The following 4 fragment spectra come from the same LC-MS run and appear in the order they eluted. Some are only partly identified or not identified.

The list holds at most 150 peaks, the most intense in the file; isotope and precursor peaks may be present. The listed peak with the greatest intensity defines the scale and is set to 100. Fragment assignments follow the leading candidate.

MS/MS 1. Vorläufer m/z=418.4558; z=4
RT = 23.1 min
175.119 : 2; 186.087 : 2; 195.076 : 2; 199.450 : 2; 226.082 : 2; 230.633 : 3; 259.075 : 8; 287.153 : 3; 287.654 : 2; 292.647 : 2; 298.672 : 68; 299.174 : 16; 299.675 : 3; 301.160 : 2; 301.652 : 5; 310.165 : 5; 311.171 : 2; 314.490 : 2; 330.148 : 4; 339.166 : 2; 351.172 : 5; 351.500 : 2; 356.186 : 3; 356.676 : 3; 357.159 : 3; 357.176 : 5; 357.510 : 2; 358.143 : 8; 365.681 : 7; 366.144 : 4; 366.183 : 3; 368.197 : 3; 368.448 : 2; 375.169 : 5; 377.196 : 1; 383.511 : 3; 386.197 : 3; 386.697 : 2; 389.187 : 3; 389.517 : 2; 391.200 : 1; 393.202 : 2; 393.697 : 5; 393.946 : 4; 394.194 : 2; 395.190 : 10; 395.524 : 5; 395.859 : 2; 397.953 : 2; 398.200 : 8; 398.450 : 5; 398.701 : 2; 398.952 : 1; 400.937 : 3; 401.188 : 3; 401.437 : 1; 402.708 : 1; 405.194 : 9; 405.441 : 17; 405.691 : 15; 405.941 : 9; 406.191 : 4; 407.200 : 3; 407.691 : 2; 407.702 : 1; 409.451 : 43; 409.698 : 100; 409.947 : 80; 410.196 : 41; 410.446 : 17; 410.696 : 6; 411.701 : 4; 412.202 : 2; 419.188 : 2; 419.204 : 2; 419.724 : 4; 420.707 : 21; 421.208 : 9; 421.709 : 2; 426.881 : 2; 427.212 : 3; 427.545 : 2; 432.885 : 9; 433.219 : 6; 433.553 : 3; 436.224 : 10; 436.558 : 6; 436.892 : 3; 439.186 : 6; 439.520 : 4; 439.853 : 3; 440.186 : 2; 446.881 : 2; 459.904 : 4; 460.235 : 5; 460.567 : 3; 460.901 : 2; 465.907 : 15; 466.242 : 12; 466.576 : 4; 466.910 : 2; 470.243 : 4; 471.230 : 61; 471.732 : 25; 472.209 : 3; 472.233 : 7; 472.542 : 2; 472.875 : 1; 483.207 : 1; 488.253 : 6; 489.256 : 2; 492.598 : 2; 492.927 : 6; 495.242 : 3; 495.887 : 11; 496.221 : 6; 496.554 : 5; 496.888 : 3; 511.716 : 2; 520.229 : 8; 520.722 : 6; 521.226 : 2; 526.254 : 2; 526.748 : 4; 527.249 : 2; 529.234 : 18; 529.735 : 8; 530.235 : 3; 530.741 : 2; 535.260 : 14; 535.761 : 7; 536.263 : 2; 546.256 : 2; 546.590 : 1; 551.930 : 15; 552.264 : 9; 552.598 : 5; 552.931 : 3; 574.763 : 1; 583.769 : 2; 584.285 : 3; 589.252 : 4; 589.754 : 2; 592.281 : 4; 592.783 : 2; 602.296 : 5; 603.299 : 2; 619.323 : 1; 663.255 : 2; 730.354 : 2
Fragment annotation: 175.119 (y1) | 298.672 (y4++) | 199.450 (y4+++) | 356.186 (y5++) | 420.707 (y6++) | 471.230 (y7++) | 314.490 (y7+++) | 535.260 (y8++) | 357.176 (y8+++) | 592.281 (y9++) | 395.190 (y9+++) | 432.885 (y10+++) | 465.907 (y11+++) | 375.169 (b3) | 488.253 (b4) | 602.296 (b5) | 730.354 (b6) | 526.254 (y8-H2O++) | 526.748 (y8-NH3++) | 583.769 (y9-NH3++) | 259.075 (b2-NH3) | 311.171 (b3-CH4SO) | 357.159 (b3-H2O) | 358.143 (b3-NH3) | 470.243 (b4-H2O) | 584.285 (b5-H2O) | 299.174 (y4++ isotope) | 299.675 (y4++ 2nd isotope) | 357.510 (y8+++ isotope) | 395.524 (y9+++ isotope) | 395.859 (y9+++ 2nd isotope) | 421.208 (y6++ isotope) | 421.709 (y6++ 2nd isotope) | 433.219 (y10+++ isotope) | 433.553 (y10+++ 2nd isotope) | 466.242 (y11+++ isotope) | 466.576 (y11+++ 2nd isotope) | 466.910 (y11+++ 3rd isotope) | 471.732 (y7++ isotope) | 472.233 (y7++ 2nd isotope) | 489.256 (b4 isotope) | 527.249 (y8-NH3++ isotope) | 535.761 (y8++ isotope) | 536.263 (y8++ 2nd isotope) | 592.783 (y9++ isotope) | 603.299 (b5 isotope)
Best hit: QM(ox)VLNQTEDHRQR (confidence 99%)
PTMs: oxidation on M2
Chemical formula: C66H111N25O24S
Precursor error: -0.8 ppm
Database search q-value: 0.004

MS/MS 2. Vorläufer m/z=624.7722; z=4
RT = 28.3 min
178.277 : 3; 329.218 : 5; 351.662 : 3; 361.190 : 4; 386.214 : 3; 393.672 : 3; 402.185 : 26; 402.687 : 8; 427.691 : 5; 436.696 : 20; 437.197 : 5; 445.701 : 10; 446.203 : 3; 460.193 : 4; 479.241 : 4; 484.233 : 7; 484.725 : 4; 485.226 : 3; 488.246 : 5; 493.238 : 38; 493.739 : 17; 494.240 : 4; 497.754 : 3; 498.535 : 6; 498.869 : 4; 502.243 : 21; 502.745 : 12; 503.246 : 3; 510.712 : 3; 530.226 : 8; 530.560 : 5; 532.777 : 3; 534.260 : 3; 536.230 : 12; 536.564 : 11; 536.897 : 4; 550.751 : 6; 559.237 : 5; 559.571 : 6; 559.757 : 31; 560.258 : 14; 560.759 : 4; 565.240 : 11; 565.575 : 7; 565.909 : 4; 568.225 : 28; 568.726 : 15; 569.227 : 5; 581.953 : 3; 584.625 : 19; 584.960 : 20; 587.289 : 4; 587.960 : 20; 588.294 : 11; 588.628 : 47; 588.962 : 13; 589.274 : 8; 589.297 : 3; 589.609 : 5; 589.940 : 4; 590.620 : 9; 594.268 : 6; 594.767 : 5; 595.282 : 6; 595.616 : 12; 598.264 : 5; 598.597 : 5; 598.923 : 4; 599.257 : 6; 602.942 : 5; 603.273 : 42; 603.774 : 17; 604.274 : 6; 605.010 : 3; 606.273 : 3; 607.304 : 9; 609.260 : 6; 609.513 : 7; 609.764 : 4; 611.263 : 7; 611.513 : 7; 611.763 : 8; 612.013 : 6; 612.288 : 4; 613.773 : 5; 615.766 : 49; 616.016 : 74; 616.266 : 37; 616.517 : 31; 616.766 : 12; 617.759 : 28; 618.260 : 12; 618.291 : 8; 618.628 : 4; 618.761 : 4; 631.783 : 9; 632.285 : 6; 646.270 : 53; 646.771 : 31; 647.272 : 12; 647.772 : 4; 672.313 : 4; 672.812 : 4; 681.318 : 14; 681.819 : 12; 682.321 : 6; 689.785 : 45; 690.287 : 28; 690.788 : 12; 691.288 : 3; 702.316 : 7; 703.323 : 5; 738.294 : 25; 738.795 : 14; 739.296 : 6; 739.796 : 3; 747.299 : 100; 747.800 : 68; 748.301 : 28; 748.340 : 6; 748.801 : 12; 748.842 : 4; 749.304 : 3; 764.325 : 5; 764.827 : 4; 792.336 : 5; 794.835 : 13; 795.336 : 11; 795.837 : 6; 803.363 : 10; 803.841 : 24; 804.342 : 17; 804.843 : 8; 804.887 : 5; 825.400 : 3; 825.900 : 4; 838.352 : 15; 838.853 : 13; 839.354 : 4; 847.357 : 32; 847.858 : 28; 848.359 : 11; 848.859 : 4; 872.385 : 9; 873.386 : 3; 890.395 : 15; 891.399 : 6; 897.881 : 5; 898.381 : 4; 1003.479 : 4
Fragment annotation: 510.712 (y8++) | 568.225 (y9++) | 617.759 (y10++) | 646.270 (y11++) | 689.785 (y12++) | 460.193 (y12+++) | 747.299 (y13++) | 498.535 (y13+++) | 803.841 (y14++) | 536.230 (y14+++) | 847.357 (y15++) | 565.240 (y15+++) | 897.881 (y16++) | 598.923 (y16+++) | 386.214 (b3) | 587.289 (b5) | 702.316 (b6) | 351.662 (b6++) | 803.363 (b7) | 402.185 (b7++) | 890.395 (b8) | 445.701 (b8++) | 1003.479 (b9) | 502.243 (b9++) | 559.757 (b10++) | 603.273 (b11++) | 631.783 (b12++) | 681.318 (b13++) | 738.294 (y13-H2O++) | 794.835 (y14-H2O++) | 838.352 (y15-H2O++) | 393.672 (b7-NH3++) | 872.385 (b8-H2O) | 436.696 (b8-H2O++) | 493.238 (b9-H2O++) | 550.751 (b10-H2O++) | 594.268 (b11-H2O++) | 672.313 (b13-H2O++) | 402.687 (b7++ isotope) | 437.197 (b8-H2O++ isotope) | 446.203 (b8++ isotope) | 493.739 (b9-H2O++ isotope) | 494.240 (b9-H2O++ 2nd isotope) | 498.869 (y13+++ isotope) | 502.745 (b9++ isotope) | 503.246 (b9++ 2nd isotope) | 536.564 (y14+++ isotope) | 536.897 (y14+++ 2nd isotope) | 560.258 (b10++ isotope) | 560.759 (b10++ 2nd isotope) | 565.575 (y15+++ isotope) | 565.909 (y15+++ 2nd isotope) | 568.726 (y9++ isotope) | 569.227 (y9++ 2nd isotope) | 594.767 (b11-H2O++ isotope) | 599.257 (y16+++ isotope) | 603.774 (b11++ isotope) | 604.274 (b11++ 2nd isotope) | 618.260 (y10++ isotope) | 618.761 (y10++ 2nd isotope) | 632.285 (b12++ isotope) | 646.771 (y11++ isotope) | 647.272 (y11++ 2nd isotope) | 647.772 (y11++ 3rd isotope) | 672.812 (b13-H2O++ isotope) | 681.819 (b13++ isotope) | 682.321 (b13++ 2nd isotope) | 690.287 (y12++ isotope) | 690.788 (y12++ 2nd isotope) | 691.288 (y12++ 3rd isotope) | 703.323 (b6 isotope) | 738.795 (y13-H2O++ isotope) | 739.296 (y13-H2O++ 2nd isotope) | 739.796 (y13-H2O++ 3rd isotope) | 747.800 (y13++ isotope) | 748.301 (y13++ 2nd isotope) | 748.801 (y13++ 3rd isotope) | 795.336 (y14-H2O++ isotope) | 795.837 (y14-H2O++ 2nd isotope) | 804.342 (y14++ isotope) | 804.843 (y14++ 2nd isotope) | 838.853 (y15-H2O++ isotope) | 839.354 (y15-H2O++ 2nd isotope) | 847.858 (y15++ isotope) | 848.359 (y15++ 2nd isotope) | 848.859 (y15++ 3rd isotope) | 873.386 (b8-H2O isotope) | 891.399 (b8 isotope) | 898.381 (y16++ isotope)
Best hit: RTQSNDTSLDSGVDM(diox)NEHQSSR (confidence 90%)
PTMs: dioxidation on M15
Chemical formula: C94H154N34O44S
Precursor error: +0.7 ppm
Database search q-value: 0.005

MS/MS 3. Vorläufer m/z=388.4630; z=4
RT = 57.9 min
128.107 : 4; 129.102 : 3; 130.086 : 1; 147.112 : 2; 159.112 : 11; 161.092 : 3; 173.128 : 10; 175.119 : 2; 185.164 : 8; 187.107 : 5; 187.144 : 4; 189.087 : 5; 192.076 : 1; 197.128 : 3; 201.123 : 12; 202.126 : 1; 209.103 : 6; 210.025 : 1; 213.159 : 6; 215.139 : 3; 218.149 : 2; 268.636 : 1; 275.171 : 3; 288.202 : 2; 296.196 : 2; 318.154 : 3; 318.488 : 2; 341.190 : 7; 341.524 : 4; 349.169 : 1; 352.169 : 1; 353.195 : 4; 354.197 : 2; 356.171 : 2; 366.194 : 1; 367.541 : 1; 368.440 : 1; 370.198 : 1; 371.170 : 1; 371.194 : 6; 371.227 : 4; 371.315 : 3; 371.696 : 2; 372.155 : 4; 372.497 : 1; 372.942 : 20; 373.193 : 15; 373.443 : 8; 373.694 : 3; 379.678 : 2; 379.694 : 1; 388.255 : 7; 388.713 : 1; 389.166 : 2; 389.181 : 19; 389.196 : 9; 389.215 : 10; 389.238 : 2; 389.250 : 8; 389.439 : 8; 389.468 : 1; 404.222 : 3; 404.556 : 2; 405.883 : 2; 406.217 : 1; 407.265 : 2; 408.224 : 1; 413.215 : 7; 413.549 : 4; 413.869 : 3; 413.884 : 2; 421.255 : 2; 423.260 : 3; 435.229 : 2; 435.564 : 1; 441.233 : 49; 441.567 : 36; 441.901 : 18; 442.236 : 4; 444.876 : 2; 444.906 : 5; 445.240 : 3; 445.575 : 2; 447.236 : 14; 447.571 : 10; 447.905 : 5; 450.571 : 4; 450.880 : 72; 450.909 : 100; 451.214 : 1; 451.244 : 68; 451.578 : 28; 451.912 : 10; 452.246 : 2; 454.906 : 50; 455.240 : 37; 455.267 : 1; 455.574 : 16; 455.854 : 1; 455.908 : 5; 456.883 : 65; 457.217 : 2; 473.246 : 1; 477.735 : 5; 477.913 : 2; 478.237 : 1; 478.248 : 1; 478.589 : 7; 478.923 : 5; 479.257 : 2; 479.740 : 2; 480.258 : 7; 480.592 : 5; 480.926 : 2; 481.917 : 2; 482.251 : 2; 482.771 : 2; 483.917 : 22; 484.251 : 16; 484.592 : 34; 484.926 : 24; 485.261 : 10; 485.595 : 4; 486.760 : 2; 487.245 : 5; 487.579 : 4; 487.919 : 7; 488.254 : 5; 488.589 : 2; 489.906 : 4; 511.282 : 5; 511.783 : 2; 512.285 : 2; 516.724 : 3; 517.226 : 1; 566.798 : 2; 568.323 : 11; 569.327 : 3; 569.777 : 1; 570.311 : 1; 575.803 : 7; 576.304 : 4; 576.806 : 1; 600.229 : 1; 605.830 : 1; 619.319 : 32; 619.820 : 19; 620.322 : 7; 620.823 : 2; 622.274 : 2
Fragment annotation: 147.112 (y1) | 407.265 (y3) | 482.771 (y8++) | 511.282 (y9++) | 341.190 (y9+++) | 575.803 (y10++) | 619.319 (y11++) | 413.215 (y11+++) | 450.909 (y12+++) | 484.592 (y13+++) | 201.123 (b2) | 129.102 (y1-H2O) | 130.086 (y1-NH3) | 566.798 (y10-H2O++) | 296.196 (b3-H2O) | 173.128 (a2) | 421.255 (internal HVAL) | 202.126 (b2 isotope) | 341.524 (y9+++ isotope) | 413.549 (y11+++ isotope) | 413.884 (y11+++ 2nd isotope) | 451.244 (y12+++ isotope) | 451.578 (y12+++ 2nd isotope) | 451.912 (y12+++ 3rd isotope) | 484.926 (y13+++ isotope) | 485.261 (y13+++ 2nd isotope) | 485.595 (y13+++ 3rd isotope) | 511.783 (y9++ isotope) | 512.285 (y9++ 2nd isotope) | 576.304 (y10++ isotope) | 576.806 (y10++ 2nd isotope) | 619.820 (y11++ isotope) | 620.322 (y11++ 2nd isotope) | 620.823 (y11++ 3rd isotope)
Best hit: VTLSEGPH(ox)HVALFK (confidence 25%); or VTLSEGPHH(ox)VALFK (confidence 25%); or VTLSEGP(ox)HHVALFK (confidence 20%)

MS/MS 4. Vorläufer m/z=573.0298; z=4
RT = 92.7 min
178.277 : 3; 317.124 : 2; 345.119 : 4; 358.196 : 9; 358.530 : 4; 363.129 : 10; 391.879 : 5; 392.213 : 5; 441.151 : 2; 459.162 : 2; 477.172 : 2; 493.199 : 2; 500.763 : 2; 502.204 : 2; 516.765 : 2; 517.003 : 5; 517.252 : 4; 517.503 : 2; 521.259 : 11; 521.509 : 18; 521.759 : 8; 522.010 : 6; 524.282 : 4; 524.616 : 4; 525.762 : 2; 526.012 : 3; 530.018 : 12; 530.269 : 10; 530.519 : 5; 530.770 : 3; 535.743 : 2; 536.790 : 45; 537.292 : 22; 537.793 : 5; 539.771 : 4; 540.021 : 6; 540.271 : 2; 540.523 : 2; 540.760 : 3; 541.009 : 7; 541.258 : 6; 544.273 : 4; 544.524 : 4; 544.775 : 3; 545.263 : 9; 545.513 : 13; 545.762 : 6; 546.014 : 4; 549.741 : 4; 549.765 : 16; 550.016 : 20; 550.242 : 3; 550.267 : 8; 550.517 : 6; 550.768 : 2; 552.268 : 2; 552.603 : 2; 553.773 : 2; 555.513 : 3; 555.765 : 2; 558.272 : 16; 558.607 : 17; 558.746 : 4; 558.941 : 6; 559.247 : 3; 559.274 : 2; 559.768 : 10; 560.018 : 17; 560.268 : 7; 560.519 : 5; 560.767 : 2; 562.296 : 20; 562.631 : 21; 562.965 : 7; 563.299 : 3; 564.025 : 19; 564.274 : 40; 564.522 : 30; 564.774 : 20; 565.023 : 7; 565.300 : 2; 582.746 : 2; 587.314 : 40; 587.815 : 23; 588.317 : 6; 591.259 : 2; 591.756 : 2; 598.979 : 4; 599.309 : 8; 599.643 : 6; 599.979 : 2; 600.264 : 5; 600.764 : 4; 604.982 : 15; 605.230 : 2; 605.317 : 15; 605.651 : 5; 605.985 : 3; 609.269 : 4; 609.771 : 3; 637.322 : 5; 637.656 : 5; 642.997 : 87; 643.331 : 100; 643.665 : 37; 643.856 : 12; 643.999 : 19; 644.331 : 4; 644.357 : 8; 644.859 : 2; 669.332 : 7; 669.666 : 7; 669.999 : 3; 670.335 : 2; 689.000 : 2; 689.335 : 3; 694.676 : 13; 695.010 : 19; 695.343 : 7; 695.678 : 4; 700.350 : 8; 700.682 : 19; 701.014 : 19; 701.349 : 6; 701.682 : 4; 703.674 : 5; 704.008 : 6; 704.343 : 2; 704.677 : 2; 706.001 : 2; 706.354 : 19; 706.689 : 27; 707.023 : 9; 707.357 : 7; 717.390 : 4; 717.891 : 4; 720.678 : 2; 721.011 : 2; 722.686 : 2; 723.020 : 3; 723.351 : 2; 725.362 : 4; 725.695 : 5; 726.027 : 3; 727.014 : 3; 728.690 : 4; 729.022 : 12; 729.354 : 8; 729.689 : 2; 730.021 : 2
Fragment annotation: 536.790 (y9++) | 358.196 (y9+++) | 587.314 (y10++) | 391.879 (y10+++) | 643.856 (y11++) | 717.390 (y12++) | 524.282 (y13+++) | 562.296 (y14+++) | 604.982 (y15+++) | 642.997 (y16+++) | 706.354 (y17+++) | 530.018 (y17++++) | 725.362 (y18+++) | 544.273 (y18++++) | 363.129 (b3) | 477.172 (b4) | 605.230 (b5) | 502.204 (b8++) | 558.746 (b9++) | 609.269 (b10++) | 345.119 (b3-H2O) | 459.162 (b4-H2O) | 493.199 (b8-H2O++) | 549.741 (b9-H2O++) | 600.264 (b10-H2O++) | 358.530 (y9+++ isotope) | 392.213 (y10+++ isotope) | 524.616 (y13+++ isotope) | 530.269 (y17++++ isotope) | 530.519 (y17++++ 2nd isotope) | 530.770 (y17++++ 3rd isotope) | 537.292 (y9++ isotope) | 537.793 (y9++ 2nd isotope) | 544.524 (y18++++ isotope) | 544.775 (y18++++ 2nd isotope) | 550.242 (b9-H2O++ isotope) | 559.247 (b9++ isotope) | 562.631 (y14+++ isotope) | 562.965 (y14+++ 2nd isotope) | 563.299 (y14+++ 3rd isotope) | 587.815 (y10++ isotope) | 588.317 (y10++ 2nd isotope) | 600.764 (b10-H2O++ isotope) | 605.317 (y15+++ isotope) | 605.651 (y15+++ 2nd isotope) | 605.985 (y15+++ 3rd isotope) | 609.771 (b10++ isotope) | 643.331 (y16+++ isotope) | 643.665 (y16+++ 2nd isotope) | 643.999 (y16+++ 3rd isotope) | 644.357 (y11++ isotope) | 644.859 (y11++ 2nd isotope) | 706.689 (y17+++ isotope) | 707.023 (y17+++ 2nd isotope) | 707.357 (y17+++ 3rd isotope) | 717.891 (y12++ isotope) | 725.695 (y18+++ isotope) | 726.027 (y18+++ 2nd isotope)
Best hit: DGW(kyn)NQNHFITPVSTLERDR (confidence 90%)
PTMs: oxidation to kynurenine on W3
Chemical formula: C98H149N31O33
Precursor error: -1.4 ppm
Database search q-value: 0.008

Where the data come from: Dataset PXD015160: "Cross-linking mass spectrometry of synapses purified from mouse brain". Taxon: Mus musculus. The sample: material: hippocampal synaptosomes; treatment: DSSO cross-linking. The proteins underwent trypsin digestion. The measurements used LTQ Orbitrap as the mass spectrometer and CID for fragmentation.